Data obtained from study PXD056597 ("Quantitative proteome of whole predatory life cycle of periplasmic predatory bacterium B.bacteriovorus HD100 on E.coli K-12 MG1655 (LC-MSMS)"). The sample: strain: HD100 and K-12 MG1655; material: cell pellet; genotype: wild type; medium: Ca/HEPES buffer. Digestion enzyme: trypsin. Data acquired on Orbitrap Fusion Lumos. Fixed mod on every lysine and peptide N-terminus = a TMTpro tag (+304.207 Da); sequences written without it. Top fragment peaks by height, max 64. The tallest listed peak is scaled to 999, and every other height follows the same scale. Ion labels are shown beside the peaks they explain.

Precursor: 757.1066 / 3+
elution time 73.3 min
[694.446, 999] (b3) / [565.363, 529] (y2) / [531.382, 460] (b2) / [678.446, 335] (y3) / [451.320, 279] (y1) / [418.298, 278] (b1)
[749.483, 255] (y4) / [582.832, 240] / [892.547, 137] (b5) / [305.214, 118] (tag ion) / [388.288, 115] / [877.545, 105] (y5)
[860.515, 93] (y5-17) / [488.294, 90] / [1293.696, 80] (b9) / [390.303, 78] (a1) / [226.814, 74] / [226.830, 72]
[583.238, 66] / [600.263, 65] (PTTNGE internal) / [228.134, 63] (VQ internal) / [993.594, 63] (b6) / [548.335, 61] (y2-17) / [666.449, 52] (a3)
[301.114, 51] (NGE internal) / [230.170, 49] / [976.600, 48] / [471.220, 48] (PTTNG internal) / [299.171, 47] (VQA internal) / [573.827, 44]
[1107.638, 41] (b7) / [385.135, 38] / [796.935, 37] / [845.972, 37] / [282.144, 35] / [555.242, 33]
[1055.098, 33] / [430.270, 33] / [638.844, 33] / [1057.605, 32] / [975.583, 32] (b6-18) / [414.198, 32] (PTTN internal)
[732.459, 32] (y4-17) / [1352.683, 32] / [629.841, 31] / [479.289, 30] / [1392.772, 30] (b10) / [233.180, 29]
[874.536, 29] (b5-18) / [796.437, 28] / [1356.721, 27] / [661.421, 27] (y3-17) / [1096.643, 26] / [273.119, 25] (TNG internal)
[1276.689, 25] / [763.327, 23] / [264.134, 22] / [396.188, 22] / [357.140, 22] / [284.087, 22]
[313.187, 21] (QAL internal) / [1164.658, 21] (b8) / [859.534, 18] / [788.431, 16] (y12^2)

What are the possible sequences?
LIYPTTNGEVQALNK
Match confidence: 99%

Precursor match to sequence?
The theoretical m/z is 757.1064, which gives an error of +0.2 ppm.